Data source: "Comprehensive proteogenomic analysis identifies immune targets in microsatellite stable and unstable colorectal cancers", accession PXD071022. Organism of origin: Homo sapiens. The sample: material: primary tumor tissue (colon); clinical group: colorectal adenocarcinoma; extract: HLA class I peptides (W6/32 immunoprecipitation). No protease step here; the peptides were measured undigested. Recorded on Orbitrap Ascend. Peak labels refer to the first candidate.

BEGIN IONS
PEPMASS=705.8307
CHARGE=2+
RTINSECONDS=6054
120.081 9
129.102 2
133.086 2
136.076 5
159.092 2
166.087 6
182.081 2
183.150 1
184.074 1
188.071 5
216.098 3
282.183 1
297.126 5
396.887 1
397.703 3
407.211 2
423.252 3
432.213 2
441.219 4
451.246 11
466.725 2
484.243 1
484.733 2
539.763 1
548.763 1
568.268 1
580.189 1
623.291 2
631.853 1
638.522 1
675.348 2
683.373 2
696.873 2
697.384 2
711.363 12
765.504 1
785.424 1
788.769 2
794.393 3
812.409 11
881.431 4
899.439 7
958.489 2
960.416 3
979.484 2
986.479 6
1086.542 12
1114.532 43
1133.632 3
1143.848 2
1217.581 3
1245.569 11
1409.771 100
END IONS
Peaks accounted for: y1 (166.087), y2 (297.126), y8 (960.416), b3 (451.246), b5 (711.363), b6 (812.409), b7 (899.439), b8 (986.479), b9 (1114.532), b10 (1245.569), b10++ (623.291), b6-H2O (794.393), b6-H2O++ (397.703), b7-H2O (881.431), b7-H2O++ (441.219), b8-H2O++ (484.733), b9-H2O++ (548.763), a3 (423.252), a9 (1086.542), a10 (1217.581), internal SQ (216.098), immonium F (120.081), immonium Y (136.076)
Best match: RFFPYTSSQMF
Confidence in the match: 99%
Elemental formula: C67H91N15O17S | Monoisotopic mass: 1409.6438 Da | Explained intensity: 52% | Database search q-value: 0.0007 | Stretches of unproven order: R1-F3, P4-Y5